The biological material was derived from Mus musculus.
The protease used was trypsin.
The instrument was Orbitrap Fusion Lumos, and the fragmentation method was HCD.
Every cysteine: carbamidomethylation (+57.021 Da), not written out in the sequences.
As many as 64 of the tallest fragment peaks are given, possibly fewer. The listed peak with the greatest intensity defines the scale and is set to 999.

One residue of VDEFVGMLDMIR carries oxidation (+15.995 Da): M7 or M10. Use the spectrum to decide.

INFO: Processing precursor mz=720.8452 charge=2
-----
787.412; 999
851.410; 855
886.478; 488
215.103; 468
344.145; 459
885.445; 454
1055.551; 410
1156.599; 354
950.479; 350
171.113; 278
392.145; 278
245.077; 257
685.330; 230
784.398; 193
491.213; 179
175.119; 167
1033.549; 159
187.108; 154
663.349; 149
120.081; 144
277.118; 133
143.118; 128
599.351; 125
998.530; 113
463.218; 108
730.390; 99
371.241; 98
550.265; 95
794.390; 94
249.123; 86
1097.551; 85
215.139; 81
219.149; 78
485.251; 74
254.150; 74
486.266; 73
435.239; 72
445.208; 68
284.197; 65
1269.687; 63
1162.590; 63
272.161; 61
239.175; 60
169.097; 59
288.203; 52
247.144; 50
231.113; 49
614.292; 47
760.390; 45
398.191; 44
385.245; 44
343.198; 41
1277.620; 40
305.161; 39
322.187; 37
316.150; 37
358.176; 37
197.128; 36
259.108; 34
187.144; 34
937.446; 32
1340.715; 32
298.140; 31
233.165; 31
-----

The site that agrees with y3 at 435.239, y4 at 550.265 and y5 at 663.349 is M10 and not M7. VDEFVGMLDM(ox)IR, modified at M10.

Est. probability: 99%
Peak labels: 120.081 immonium F, 175.119 y1, 187.108 a2, 215.103 b2, 288.203 y2, 316.150 a3, 344.145 b3, 371.241 y3-CH4SO, 392.145 internal DEF, 435.239 y3, 463.218 a4, 486.266 y4-CH4SO, 491.213 b4, 550.265 y4, 599.351 y5-CH4SO, 663.349 y5, 730.390 y6-CH4SO, 787.412 y7-CH4SO, 794.390 y6, 851.410 y7, 886.478 y8-CH4SO, 950.479 y8, 1033.549 y9-CH4SO, 1097.551 y9, 1162.590 y10-CH4SO, 1277.620 y11-CH4SO
Further peaks fit a co-eluting peptide: VALTGLTVAEYFR, charge 2, m/z 720.40; its peaks: 171.113 b2, 284.197 b3, 322.187 y2, 385.245 b4, 485.251 y3, 614.292 y4, 685.330 y5, 784.398 y6, 885.445 y7, 998.530 y8, 1055.551 y9, 1156.599 y10, 1269.687 y11, 1340.715 y12